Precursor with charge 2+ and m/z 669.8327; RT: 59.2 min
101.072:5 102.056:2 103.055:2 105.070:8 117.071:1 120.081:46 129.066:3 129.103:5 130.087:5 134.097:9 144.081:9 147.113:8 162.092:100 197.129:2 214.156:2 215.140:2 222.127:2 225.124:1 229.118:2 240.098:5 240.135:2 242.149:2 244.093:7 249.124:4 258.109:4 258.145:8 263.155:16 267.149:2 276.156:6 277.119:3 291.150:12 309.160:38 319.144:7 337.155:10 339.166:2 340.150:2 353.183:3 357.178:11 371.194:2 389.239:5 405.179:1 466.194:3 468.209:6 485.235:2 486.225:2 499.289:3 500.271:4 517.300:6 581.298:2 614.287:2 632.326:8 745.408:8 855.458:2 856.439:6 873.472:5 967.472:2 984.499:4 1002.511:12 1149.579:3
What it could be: {"[Acetyl]-FFEQLDQIEK": "85%", "something unlisted": "15%"}
Modified residues: acetylation on the N-terminus; Molecular formula: C62H91N13O20; Matched intensity: 80%; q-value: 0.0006; Protein's organism: Homo sapiens; Observed mass: 1337.651 Da; Residues whose order the peaks leave open: none
Peak assignments: 162.092: a(1), 120.081: F immonium, 309.160: a(2), 1002.511: y(8), 357.178: internal-QLD, 337.155: b(2), 745.408: y(6), 147.113: y(1), 632.326: y(5), 258.145: y(2)-H2O, 244.093: internal-DQ, 319.144: b(2)-H2O, 856.439: y(7)-NH3, 276.156: y(2), 517.300: y(4), 129.103: y(1)-H2O, 873.472: y(7), 389.239: y(3), 240.098: internal-EQ-H2O, 101.072: Q immonium, 130.087: y(1)-NH3, 249.124: internal-FE-CO, 500.271: y(4)-NH3, 258.109: internal-EQ, 984.499: y(8)-H2O, 353.183: internal-EQL-H2O, 277.119: internal-FE, 466.194: b(3), 1149.579: y(9), 499.289: y(4)-H2O, 485.235: internal-QLDQ, 102.056: E immonium, 214.156: internal-QL-CO, 371.194: internal-EQL, 229.118: internal-LD, 855.458: y(7)-H2O, 242.149: internal-QL, 405.179: internal-FEQ

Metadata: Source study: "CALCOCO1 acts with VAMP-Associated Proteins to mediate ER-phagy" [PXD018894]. organism=Homo sapiens. Conditions of this sample: strain: Flp-In T-REx HEK293; material: cell lysate; genotype: stable expression of EGFP-CALCOCO1; treatment: bait: EGFP-CALCOCO1; extract: GFP immunoprecipitate. Proteins were proteolysed with trypsin. Instrument: Q Exactive, HCD.